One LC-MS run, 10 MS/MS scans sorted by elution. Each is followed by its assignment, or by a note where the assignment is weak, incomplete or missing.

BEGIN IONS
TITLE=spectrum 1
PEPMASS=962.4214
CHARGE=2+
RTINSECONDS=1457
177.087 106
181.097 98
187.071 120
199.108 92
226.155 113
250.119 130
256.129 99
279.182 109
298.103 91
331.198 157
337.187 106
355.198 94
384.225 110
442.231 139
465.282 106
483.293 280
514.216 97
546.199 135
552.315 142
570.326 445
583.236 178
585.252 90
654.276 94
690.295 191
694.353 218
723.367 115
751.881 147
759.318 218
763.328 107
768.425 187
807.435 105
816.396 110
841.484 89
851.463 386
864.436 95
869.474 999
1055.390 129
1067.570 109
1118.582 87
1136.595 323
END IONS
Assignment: ANS(+79.97)KSEGS(+79.97)PVLPHEPSK
Certainty: 25%
Other contenders: ANSKS(+79.97)EGS(+79.97)PVLPHEPSK (prob. 20%); ANS(+79.97)KS(+79.97)EGSPVLPHEPSK (prob. 10%)
The peaks do not settle the modification site.
Labelled peaks (first sequence):
ion	m/z
y(3)	331.20
y(4)-H2O	442.23
y(6)	694.35
y(7)	807.44

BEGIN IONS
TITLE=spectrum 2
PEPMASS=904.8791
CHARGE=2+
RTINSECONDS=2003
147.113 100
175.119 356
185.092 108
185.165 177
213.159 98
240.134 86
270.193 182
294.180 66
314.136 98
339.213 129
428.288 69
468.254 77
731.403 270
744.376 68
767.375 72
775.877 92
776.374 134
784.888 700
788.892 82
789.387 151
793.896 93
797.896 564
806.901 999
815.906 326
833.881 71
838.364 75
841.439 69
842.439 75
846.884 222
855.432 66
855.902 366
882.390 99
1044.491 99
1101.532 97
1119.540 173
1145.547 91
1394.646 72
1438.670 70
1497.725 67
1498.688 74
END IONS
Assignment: RIS(+79.97)ETS(+79.97)EDQTLVDR
Certainty: 75%
Other contenders: RIS(+79.97)ET(+79.97)SEDQTLVDR (prob. 10%)
The peaks do not settle the modification site.
Labelled peaks (first sequence):
ion	m/z
y(1)	175.12
b(2)	270.19
b(3)-H3PO4	339.21
b(4)-H3PO4	468.25
y(6)	731.40
precursor-H3PO4++	855.90
y(9)-H3PO4	1044.49
y(10)-H3PO4	1145.55

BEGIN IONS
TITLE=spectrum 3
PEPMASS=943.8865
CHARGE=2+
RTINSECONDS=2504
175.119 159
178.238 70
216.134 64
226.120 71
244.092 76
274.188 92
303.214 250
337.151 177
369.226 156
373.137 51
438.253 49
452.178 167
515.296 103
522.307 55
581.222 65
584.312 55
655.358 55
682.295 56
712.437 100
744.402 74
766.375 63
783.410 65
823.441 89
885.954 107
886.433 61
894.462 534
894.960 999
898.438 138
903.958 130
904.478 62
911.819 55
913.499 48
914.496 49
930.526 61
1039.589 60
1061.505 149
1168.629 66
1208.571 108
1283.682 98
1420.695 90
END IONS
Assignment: (-17.03)-QPQDEFYDQAS(+79.97)PDKR
Certainty: 99%
Labelled peaks:
ion	m/z
y(1)	175.12
y(2)	303.21
b(3)	337.15
int(QDE)	373.14
b(4)	452.18
y(4)	515.30
b(5)	581.22
y(5)-H3PO4	584.31
y(6)-H3PO4	655.36
y(5)	682.30
y(7)-H3PO4	783.41
y(8)-H3PO4	898.44
y(9)-H3PO4	1061.51
y(10)-H3PO4	1208.57

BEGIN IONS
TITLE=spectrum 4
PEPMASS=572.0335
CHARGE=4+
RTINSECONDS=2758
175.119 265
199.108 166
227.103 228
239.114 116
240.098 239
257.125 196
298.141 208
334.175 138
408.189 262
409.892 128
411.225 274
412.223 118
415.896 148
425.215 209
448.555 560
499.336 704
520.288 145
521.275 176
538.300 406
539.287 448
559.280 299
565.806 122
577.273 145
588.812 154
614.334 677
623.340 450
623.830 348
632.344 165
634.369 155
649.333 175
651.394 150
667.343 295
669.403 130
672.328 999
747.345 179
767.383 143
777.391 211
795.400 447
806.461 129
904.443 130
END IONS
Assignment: QQPALEQFPEAAAHST(+79.97)PVKR
Certainty: 75%
Other contenders: QQPALEQFPEAAAHS(+79.97)TPVKR (prob. 25%)
The peaks do not settle the modification site.
Labelled peaks (first sequence):
ion	m/z
y(1)	175.12
int(PE-CO)	199.11
int(PE)	227.10
b(2)-H2O	239.11
b(2)-NH3	240.10
b(2)	257.13
int(PEA)	298.14
b(4)-NH3	408.19
int(PALE)	411.23
b(4)	425.22
y(12)+++	448.56
y(4)	499.34
b(5)-H2O	520.29
b(5)-NH3	521.28
b(5)	538.30
int(PALEQ)	539.29
y(10)++	559.28
int(PEAAAH)	577.27
y(12)-H3PO4++	623.34
b(6)-H2O	649.33
b(6)	667.34
y(6)-H3PO4	669.40
y(12)++	672.33
y(6)	767.38
b(7)-H2O	777.39
b(7)	795.40
y(7)-H3PO4	806.46
y(7)	904.44

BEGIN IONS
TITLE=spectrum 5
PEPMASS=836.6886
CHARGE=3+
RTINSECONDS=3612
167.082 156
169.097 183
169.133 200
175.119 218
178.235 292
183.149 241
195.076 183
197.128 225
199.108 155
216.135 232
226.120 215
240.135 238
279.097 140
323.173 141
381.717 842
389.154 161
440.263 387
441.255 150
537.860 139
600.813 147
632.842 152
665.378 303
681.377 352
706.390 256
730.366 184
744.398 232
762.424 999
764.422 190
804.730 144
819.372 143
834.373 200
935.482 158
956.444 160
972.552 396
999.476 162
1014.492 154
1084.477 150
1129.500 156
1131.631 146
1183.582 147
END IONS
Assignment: HDYVEDS(+79.97)SEGGLS(+79.97)PLPPQPPAR
Certainty: 25%
Other contenders: HDYVEDSS(+79.97)EGGLS(+79.97)PLPPQPPAR (prob. 25%); HDY(+79.97)VEDSSEGGLS(+79.97)PLPPQPPAR (prob. 10%)
The peaks do not settle the modification site.
Labelled peaks (first sequence):
ion	m/z
y(1)	175.12
int(PPQ)	323.17
y(7)++	381.72
y(4)	440.26
y(6)	665.38
y(7)	762.42
y(9)	972.55

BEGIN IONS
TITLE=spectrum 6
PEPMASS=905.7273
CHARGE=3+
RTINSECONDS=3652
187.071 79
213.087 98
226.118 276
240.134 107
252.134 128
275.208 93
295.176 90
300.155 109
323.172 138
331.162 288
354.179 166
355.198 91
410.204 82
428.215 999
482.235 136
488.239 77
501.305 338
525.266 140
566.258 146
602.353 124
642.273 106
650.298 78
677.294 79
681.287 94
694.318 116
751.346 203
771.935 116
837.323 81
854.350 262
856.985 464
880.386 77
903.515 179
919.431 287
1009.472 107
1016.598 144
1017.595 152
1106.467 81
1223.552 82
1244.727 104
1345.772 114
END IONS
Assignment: VDLAGS(+79.97)PEQEASGLPDPQQQC(+57.02)PPGAS
Certainty: 45%
Other contenders: VDLAGSPEQEAS(+79.97)GLPDPQQQC(+57.02)PPGAS (prob. 15%)
The peaks do not settle the modification site.
Labelled peaks (first sequence):
ion	m/z
int(PGA)	226.12
int(PPG)	252.13
int(DLA)	300.16
int(PPGA)	323.17
y(4)	331.16
int(PQQ)	354.18
int(SGLP)	355.20
y(5)-H2O	410.20
y(5)	428.22
int(PQQQ)	482.24
b(6)-H3PO4	525.27
int(PDPQQ)	566.26
int(PEQEAS)	642.27
int(PDPQQQ)	694.32
b(13)-H3PO4	1223.55

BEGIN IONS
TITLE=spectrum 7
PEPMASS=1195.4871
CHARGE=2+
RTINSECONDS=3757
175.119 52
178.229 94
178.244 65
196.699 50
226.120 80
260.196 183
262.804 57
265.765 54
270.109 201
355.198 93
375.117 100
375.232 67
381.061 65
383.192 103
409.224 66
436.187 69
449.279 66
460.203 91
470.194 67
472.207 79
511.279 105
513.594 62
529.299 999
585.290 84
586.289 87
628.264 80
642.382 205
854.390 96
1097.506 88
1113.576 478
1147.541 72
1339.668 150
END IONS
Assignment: SDDGLS(+79.97)AASS(+79.97)PEPGTSELPGDLK
Certainty: 35%
Other contenders: SDDGLSAAS(+79.97)S(+79.97)PEPGTSELPGDLK (prob. 30%); S(+79.97)DDGLSAASS(+79.97)PEPGTSELPGDLK (prob. 10%); SDDGLS(+79.97)AAS(+79.97)SPEPGTSELPGDLK (prob. 10%)
The peaks do not settle the modification site.
Labelled peaks (first sequence):
ion	m/z
y(2)	260.20
int(PGD)	270.11
b(4)	375.12
int(LPGD)	383.19
y(5)	529.30
int(PGTSEL)	585.29
b(7)-H3PO4	628.26
y(6)	642.38
y(11)	1113.58
y(13)	1339.67

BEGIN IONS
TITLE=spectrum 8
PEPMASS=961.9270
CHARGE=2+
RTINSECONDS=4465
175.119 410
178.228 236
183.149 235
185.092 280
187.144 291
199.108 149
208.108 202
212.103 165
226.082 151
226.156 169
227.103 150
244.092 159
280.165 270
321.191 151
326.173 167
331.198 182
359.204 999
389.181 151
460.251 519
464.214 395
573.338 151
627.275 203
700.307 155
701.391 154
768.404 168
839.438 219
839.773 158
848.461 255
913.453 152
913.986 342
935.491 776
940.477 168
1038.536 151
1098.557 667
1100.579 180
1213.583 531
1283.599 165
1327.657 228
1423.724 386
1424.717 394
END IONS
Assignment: ASSSS(+79.97)PLDYSFQLTPSR
Certainty: 55%
Other contenders: ASSS(+79.97)SPLDYSFQLTPSR (prob. 15%); ASS(+79.97)SSPLDYSFQLTPSR (prob. 10%); AS(+79.97)SSSPLDYSFQLTPSR (prob. 5%)
The peaks do not settle the modification site.
Labelled peaks (first sequence):
ion	m/z
y(1)	175.12
int(PS)	185.09
int(TP)	199.11
int(PLD)	326.17
y(3)	359.20
y(4)	460.25
y(5)	573.34
y(6)	701.39
y(7)	848.46
y(8)	935.49
y(9)	1098.56
y(10)	1213.58
y(12)	1423.72
y(12) M+1	1424.72

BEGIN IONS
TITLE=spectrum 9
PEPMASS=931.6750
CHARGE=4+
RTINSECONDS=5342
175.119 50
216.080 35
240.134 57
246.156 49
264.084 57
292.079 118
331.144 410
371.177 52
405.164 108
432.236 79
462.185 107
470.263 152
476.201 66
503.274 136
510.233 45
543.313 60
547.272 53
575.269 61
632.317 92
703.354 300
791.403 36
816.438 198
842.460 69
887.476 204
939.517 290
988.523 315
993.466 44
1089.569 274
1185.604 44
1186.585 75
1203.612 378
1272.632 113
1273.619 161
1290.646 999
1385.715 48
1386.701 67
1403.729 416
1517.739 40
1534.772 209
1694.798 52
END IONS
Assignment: GHDLSPLASDILTNTSGSMDEGDDY(+79.97)LPPTTPAVEK
Certainty: 50%
Labelled peaks:
ion	m/z
y(9)++	470.26
b(5)	510.23
y(5)	543.31
b(8)	791.40
y(8)	842.46
y(9)	939.52
b(10)	993.47

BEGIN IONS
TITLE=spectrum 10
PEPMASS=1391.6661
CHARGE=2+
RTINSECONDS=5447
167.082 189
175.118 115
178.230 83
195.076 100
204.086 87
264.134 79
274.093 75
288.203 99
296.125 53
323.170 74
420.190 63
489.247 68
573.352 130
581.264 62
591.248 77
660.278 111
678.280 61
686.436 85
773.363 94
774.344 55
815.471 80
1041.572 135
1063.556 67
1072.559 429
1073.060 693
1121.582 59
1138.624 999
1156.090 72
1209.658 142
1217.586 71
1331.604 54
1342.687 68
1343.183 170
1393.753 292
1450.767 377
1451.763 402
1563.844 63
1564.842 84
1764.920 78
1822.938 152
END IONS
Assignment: TGSEPS(+79.97)PPQGGGSLGPSAPPEEIWVLR
Certainty: 50%
Other contenders: TGS(+79.97)EPSPPQGGGSLGPSAPPEEIWVLR (prob. 30%); T(+79.97)GSEPSPPQGGGSLGPSAPPEEIWVLR (prob. 15%)
The peaks do not settle the modification site.
Labelled peaks (first sequence):
ion	m/z
y(1)	175.12
y(2)	288.20
int(PPQ)	323.17
y(4)	573.35
y(5)	686.44
y(6)	815.47
y(8)	1041.57
y(21)-H2O++	1063.56
y(21)++	1072.56
y(21)++ M+1	1073.06
y(9)-NH3	1121.58
y(9)	1138.62
y(10)	1209.66
y(12)	1393.75
y(13)	1450.77
y(13) M+1	1451.76
y(14)	1563.84
y(14) M+1	1564.84
y(17)	1764.92

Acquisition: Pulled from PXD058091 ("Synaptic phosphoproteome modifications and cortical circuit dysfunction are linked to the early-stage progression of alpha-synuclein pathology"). Sampled organism(s): Mus musculus. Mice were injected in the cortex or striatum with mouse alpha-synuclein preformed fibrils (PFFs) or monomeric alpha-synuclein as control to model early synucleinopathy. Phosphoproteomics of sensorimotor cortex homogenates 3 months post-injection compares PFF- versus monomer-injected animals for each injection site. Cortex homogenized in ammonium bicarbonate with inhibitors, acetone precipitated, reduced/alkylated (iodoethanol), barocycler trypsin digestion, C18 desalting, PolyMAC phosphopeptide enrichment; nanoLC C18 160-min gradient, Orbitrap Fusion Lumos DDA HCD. Sample details: strain: C57; material: sensorimotor cortex homogenate; treatment: monomeric alpha-synuclein (control); time: 3 months post-injection; extract: phosphopeptide enrichment (PolyMAC). The proteins underwent trypsin digestion. Instrument = Orbitrap Fusion Lumos; fragmentation = HCD.